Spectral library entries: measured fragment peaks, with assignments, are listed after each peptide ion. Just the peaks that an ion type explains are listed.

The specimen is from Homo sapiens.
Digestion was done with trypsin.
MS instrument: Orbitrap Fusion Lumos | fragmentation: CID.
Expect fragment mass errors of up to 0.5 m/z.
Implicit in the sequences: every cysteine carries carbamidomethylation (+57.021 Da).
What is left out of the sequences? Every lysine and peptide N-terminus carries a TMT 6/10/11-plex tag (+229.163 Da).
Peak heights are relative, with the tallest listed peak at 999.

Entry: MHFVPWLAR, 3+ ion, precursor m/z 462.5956
<peaks>
321.96;847 [y5++]
323.28;565 [b3++]
371.51;41 [y6++]
372.85;864 [b4++]
498.38;184 [b2]
499.44;12 [b2 M+1]
545.45;64 [y4]
642.54;999 [y5]
643.48;107 [y5 M+1]
645.42;139 [b3]
741.56;29 [y6]
744.53;363 [b4]
745.48;42 [b4 M+1]
</peaks>
Probability correct: 0.99

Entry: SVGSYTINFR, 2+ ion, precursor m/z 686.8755
<peaks>
289.24;96 [a1]
305.17;101 [y2-NH3]
317.26;420 [b1]
388.32;154 [a2]
416.37;249 [b2]
419.23;210 [y3-NH3]
473.38;149 [b3]
560.40;222 [b4]
650.49;155 [y5]
678.02;855 [p-H2O++]
723.46;296 [b5]
806.49;245 [b6-H2O]
813.54;172 [y6]
824.52;656 [b6]
900.55;197 [y7]
919.62;250 [b7-H2O]
937.61;510 [b7]
957.54;999 [y8]
1051.64;600 [b8]
1056.62;631 [y9]
1170.68;101 [a9]
1198.66;283 [b9]
</peaks>
Probability correct: 0.99

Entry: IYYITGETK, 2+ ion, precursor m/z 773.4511
<peaks>
315.34;194 [a1]
343.30;397 [b1]
376.30;177 [y1]
477.36;395 [y2]
506.36;499 [b2]
588.50;42 [y3-H2O]
606.44;121 [y3]
641.48;153 [a3]
663.45;515 [y4]
669.50;919 [b3]
746.57;51 [y5-H2O]
754.51;66 [a4]
782.53;302 [b4]
859.66;34 [y6-H2O]
865.61;33 [b5-H2O]
877.64;580 [y6]
878.51;29 [y6 M+1]
883.63;347 [b5]
922.63;38 [b6-H2O]
940.61;75 [b6]
1022.62;42 [y7-H2O]
1040.73;628 [y7]
1069.69;362 [b7]
1070.74;40 [b7 M+1]
1170.74;138 [b8]
1185.68;32 [y8-H2O]
1203.75;999 [y8]
1204.67;98 [y8 M+1]
</peaks>
Probability correct: 0.99

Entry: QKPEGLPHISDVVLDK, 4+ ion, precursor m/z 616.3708
<peaks>
376.37;97 [y1]
377.34;23 [y1 M+1]
449.60;201 [b8+++]
487.29;111 [b9+++]
491.42;224 [y2]
492.41;57 [y2 M+1]
516.29;122 [b10+++]
550.49;31 [y8-H2O++]
554.72;999 [b11+++]
556.69;100 [b6++]
587.73;843 [b12+++]
604.47;294 [y3]
605.46;133 [y3 M+1]
620.83;112 [b13+++]
658.48;273 [b14+++]
673.79;173 [b8++]
703.51;170 [y4]
704.52;77 [y4 M+1]
802.61;33 [y5]
803.59;18 [y5 M+1]
917.61;22 [y6]
918.63;15 [y6 M+1]
1004.65;42 [y7]
1005.65;31 [y7 M+1]
</peaks>
Probability correct: 0.99

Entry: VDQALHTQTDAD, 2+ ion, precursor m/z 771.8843
<peaks>
421.16;27 [y4]
444.32;179 [b2]
447.36;101 [b6++]
531.21;49 [y5-H2O]
549.29;54 [y5]
561.87;268 [b8++]
572.35;30 [b3]
612.39;174 [b9++]
632.30;53 [y6-H2O]
643.45;151 [b4]
650.35;101 [y6]
669.88;941 [b10++]
705.45;999 [b11++]
728.52;33 [a5]
756.52;430 [b5]
763.09;581 [p-H2O++]
787.39;185 [y7]
865.60;37 [a6]
893.64;428 [b6]
900.52;49 [y8]
994.58;163 [b7]
1081.65;32 [y10-H2O]
1082.53;40 [y10-NH3]
1099.56;60 [y10]
</peaks>
Probability correct: 0.99